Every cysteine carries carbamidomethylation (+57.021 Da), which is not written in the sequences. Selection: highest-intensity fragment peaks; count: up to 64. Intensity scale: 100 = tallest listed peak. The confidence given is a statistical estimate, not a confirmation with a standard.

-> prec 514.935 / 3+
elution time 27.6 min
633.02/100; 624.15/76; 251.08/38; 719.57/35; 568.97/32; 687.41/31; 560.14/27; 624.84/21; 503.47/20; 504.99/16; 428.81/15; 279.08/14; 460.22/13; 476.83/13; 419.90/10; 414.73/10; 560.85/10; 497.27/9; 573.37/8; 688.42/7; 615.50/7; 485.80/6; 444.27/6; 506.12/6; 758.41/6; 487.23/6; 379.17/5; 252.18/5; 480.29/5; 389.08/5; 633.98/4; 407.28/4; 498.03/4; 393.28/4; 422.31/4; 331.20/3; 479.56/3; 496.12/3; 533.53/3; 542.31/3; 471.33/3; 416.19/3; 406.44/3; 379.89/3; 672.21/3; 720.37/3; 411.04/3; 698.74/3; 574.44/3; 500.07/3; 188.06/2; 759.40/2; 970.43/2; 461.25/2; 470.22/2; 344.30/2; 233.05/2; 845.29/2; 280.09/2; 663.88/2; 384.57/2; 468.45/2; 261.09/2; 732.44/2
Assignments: y3 331.20; y4 460.22; y5 573.37; y6 687.41; y6^2 344.30; y7 758.41; y9^2 504.99; y10^2 568.97; y11^2 633.02; b2 279.08; b3 407.28; b5 672.21; b6^2 393.28; b7^2 428.81; b8 970.43; b8^2 485.80; b9^2 542.31; b7-H2O^2 419.90; a2 251.08; a3 379.17; b8-H2O^2 or y12^3 476.83; y10-H2O^2 or y10-NH3^2 560.14; y4 isotope 461.25; y5 isotope 574.44; y6 isotope 688.42; y7 isotope 759.40
Proposed peptide: DYQQHLANIELAK
Match confidence: 99%
Next best: -
Elemental formula: C68H107N19O22; Calculated mass: 1541.7838 Da; Intensity explained: 56%; Cleavages seen: 9 of 12; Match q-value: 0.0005; Observed mass: 1541.783 Da

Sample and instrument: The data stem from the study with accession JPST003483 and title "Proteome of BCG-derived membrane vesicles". Taxonomy: Mycobacterium tuberculosis variant bovis BCG. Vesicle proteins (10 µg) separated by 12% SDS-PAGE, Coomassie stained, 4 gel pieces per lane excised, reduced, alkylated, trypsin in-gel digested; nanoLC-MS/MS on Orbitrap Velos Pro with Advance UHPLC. Conditions of this sample: strain: BCG; material: membrane vesicles; extract: SDS-PAGE in-gel tryptic digest. The enzyme used for digestion was trypsin. The instrument in this experiment was LTQ Orbitrap Velos Pro. Fragment m/z values are accurate only to about 0.5.